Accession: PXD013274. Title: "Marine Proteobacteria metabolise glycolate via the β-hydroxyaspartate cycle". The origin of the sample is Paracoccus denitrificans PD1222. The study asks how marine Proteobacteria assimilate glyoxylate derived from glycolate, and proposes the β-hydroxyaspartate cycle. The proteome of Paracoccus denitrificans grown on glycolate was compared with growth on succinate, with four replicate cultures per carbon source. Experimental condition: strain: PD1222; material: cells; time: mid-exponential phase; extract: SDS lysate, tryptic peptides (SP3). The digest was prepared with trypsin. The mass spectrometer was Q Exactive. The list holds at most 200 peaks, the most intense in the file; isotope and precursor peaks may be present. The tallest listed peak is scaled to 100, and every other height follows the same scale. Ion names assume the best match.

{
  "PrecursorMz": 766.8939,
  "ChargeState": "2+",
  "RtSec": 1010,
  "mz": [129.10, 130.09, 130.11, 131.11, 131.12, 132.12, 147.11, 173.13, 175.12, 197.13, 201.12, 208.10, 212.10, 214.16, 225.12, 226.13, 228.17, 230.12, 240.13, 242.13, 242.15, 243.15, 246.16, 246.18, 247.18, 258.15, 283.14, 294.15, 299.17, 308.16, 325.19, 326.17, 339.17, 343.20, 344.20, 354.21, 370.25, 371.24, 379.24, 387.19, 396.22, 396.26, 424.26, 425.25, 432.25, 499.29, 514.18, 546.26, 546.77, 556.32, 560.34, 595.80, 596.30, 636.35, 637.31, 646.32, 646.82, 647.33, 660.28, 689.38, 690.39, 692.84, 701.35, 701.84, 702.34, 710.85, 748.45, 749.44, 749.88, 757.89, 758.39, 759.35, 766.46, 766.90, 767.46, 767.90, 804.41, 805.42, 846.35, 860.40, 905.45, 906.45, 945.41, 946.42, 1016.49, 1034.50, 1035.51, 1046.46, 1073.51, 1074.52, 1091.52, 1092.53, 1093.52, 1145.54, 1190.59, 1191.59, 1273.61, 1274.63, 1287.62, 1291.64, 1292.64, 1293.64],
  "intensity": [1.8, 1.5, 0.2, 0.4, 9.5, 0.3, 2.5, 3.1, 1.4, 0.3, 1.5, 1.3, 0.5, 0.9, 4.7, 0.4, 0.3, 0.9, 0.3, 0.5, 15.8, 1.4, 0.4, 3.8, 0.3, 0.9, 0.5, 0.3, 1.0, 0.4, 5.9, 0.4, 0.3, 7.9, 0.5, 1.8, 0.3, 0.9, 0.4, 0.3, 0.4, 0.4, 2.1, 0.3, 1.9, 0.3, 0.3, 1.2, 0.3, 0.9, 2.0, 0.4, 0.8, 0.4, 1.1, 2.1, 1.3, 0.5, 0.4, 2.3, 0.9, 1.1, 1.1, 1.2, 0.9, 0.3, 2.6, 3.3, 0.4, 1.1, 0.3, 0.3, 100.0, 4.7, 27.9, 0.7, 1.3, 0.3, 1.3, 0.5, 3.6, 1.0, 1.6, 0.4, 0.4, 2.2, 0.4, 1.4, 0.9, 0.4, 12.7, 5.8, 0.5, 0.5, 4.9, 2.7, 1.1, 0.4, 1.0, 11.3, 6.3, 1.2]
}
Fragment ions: 242.15 b2+, 1091.52 y10+, 1291.64 y12+, 343.20 b3+, 1292.64 y12+ isotope, 325.19 b3-H2O+, 1092.53 y10+ isotope, 1190.59 y11+, 225.12 b2-NH3+, 766.90 p++, 246.18 y2+, 905.45 y8+, 173.13 TV-CO internal, 1191.59 y11+ isotope, 147.11 y1+, 689.38 y6+, 1034.50 y9+, 424.26 b4-H2O+, 646.32 y12++, 560.34 y5+, 432.25 y4+, 129.10 y1-H2O+, 130.09 y1-NH3+, 201.12 TV internal, 243.15 b2+ isotope, 804.41 y7+, 646.82 y12++ isotope, 701.84 y13-NH3++, 1293.64 y12+ 2nd isotope, 546.26 y10++, 701.35 y13-H2O++, 637.31 y12-H2O++, 757.89 p-H2O++, 906.45 y8+ isotope, 1287.62 b12+, 214.16 a2+, 1073.51 y10-H2O+, 702.34 y13-NH3++ isotope, 258.15 EK internal, 690.39 y6+ isotope, 230.12 QT internal, 344.20 b3+ isotope, 1093.52 y10+ 2nd isotope, 647.33 y12++ 2nd isotope, 212.10 QT-H2O internal, 326.17 b3-NH3+, 1074.52 y10-H2O+ isotope, 226.13 b2-NH3+ isotope, 595.80 y11++, 1016.49 y9-H2O+, 1035.51 y9+ isotope, 546.77 y10++ isotope, 758.39 p-H2O++ isotope, 387.19 TVGE internal, 247.18 y2+ isotope, 240.13 EK-H2O internal, 228.17 y2-H2O+, 499.29 b5+, 130.11 y1-H2O+ isotope
Candidates, best first:
  LQTVGETDEKGEVK (confident, 99%)
Monoisotopic mass: 1531.7730 Da
Intensity explained: 45%
Cleavages seen: 11 of 13
Protein's organism: Paracoccus denitrificans
Precursor neutral mass: 1531.773 Da